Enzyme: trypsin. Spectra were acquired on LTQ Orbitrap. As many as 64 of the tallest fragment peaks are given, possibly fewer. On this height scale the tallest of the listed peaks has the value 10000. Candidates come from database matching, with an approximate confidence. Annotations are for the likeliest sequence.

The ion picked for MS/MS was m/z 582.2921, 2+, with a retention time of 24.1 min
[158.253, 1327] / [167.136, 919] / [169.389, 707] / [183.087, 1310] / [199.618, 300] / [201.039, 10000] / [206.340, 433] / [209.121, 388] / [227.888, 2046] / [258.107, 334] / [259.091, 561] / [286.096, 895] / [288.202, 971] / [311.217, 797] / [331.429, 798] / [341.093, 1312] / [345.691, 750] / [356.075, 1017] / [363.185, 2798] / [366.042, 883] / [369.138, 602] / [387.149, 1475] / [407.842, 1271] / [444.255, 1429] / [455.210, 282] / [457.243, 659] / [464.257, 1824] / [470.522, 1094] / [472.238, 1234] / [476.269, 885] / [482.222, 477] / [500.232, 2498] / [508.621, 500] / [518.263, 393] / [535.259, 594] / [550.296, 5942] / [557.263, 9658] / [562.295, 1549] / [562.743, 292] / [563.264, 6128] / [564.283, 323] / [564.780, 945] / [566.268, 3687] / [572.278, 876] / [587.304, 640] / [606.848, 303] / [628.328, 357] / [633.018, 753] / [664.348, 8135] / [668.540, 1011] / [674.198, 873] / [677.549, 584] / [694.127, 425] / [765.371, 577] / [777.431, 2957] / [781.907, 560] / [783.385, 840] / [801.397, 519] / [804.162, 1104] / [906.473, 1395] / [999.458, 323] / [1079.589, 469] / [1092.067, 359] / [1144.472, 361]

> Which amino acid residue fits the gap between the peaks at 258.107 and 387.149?
Peak-to-peak difference 129.042; matches glutamate (E), residue mass 129.043.

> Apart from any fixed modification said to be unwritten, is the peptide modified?
Yes, report deamidation on Q3 and deamidation on Q10.

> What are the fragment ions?
363.185 y3, 476.269 y4, 664.348 y6, 777.431 y7, 906.473 y8, 518.263 y9^2, 258.107 b3, 387.149 b4, 500.232 b5, 801.397 b8, 369.138 b4-18, 482.222 b5-18, 783.385 b8-18, 999.458 b10-18, 472.238 a5

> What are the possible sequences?
AGQ[Deamidated]EISTISQ[Deamidated]K [almost certain, 98%]

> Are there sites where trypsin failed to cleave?
No missed sites.

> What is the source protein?
Apolipophorins (A0A8R2AHC4), residues 2410 to 2420 (shared; other genes: 2).